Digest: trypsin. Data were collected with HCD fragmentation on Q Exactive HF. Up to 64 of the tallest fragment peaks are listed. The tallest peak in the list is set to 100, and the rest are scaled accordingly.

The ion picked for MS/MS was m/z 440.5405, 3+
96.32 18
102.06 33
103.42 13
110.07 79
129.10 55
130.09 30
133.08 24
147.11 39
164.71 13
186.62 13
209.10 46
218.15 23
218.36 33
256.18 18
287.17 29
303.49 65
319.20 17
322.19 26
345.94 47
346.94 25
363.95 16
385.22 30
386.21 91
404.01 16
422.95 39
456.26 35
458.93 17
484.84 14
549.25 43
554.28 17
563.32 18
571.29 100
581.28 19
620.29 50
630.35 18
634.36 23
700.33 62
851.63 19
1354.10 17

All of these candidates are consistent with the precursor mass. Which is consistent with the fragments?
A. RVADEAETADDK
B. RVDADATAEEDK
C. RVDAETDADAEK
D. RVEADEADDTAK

(D)

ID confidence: 0.99
Assigned peaks: y1 +K at 147.11; y2 +A at 218.15; y3 +T at 319.20; y5 +DD at 549.25; y6 +A at 620.29; b2 +RV at 256.18; b3 +E at 385.22; b4 +A at 456.26; b5 +D at 571.29; b6 +E at 700.33; y1-H2O at 129.10; y1-NH3 at 130.09; y4-NH3^2 at 209.10; immonium E at 102.06